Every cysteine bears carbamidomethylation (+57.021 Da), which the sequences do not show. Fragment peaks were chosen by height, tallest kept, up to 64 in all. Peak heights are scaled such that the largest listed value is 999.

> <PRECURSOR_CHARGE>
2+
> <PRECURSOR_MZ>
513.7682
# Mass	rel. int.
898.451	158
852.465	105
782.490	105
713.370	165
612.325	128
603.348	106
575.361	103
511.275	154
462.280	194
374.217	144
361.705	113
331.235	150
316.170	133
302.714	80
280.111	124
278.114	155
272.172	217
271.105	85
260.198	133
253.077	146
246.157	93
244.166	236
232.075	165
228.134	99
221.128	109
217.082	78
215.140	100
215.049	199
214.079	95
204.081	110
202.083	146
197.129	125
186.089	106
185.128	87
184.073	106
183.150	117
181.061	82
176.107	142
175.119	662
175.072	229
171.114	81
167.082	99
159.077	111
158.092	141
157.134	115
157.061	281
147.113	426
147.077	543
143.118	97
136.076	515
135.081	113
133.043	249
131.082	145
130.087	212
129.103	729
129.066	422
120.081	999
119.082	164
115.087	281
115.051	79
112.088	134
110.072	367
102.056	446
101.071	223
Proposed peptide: SSGGYIMALK
Assignment confidence: 0.99
Chemical formula: C45H75N11O14S
Calculated monoisotopic mass: 1025.5216 Da
Share of listed intensity explained: 33%
Bond coverage: 6 of 9
Protein match: Isocitrate dehydrogenase [NADP] (tca-5, V5ILI1)
Position in protein: 312-321
Precursor neutral mass: 1025.522 Da
Residues the ladder does not order: G3-Y5
Peaks accounted for: 147.11 (y1 +K), 260.20 (y2 +L), 331.24 (y3 +A), 462.28 (y4 +M), 575.36 (y5 +I), 852.47 (y8 +GGY), 175.07 (b2 +SS), 129.10 (y1-H2O), 130.09 (y1-NH3), 157.06 (b2-H2O), 271.11 (b4-H2O), 147.08 (a2), 184.07 (int SGG-H2O), 202.08 (int SGG), 278.11 (int GGY), 316.17 (int IMA), 136.08 (imm Y)

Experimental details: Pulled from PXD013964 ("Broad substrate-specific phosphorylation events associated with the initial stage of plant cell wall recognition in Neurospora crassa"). organism=Neurospora crassa. For digestion, trypsin was used. The instrument used was Q Exactive.